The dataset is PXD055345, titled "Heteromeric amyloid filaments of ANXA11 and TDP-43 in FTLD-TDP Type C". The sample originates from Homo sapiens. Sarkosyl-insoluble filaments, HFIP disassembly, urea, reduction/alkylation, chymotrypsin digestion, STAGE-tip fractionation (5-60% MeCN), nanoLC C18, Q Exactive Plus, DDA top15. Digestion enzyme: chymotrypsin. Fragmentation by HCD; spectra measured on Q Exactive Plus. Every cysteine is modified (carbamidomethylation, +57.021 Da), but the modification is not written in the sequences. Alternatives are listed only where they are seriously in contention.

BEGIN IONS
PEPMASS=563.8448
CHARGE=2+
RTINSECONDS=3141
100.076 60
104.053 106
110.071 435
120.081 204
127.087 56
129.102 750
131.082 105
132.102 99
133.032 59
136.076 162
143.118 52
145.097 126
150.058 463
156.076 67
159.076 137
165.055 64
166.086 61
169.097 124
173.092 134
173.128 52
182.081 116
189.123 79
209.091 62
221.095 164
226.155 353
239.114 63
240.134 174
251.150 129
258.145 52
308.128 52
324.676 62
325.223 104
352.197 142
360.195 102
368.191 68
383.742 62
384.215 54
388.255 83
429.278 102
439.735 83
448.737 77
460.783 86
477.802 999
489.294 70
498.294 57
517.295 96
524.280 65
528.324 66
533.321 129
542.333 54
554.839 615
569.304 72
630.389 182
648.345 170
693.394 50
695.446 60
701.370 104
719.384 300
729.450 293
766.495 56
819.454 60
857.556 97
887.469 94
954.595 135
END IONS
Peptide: ATPKVLEKAGL (prob. 99%)
Monoisotopic mass: 1125.6758 Da; Mass error: -0.6 ppm; Matched intensity: 37%; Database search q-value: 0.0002; From protein: Trifunctional enzyme subunit beta, mitochondrial (HADHB, P55084); Residues: 358-368; Precursor neutral mass: 1125.675 Da
Assigned peaks: 132.102 -> y1; 145.097 -> a2; 173.092 -> b2; 189.123 -> y2; 325.223 -> int(PKV); 388.255 -> y4; 429.278 -> y8^2+; 460.783 -> b9-18^2+; 477.802 -> y9^2+; 489.294 -> b10-18^2+; 498.294 -> b10^2+; 517.295 -> y5; 528.324 -> y10^2+; 554.839 -> precursor-18^2+; 630.389 -> y6; 695.446 -> int(PKVLEK); 729.450 -> y7; 857.556 -> y8; 954.595 -> y9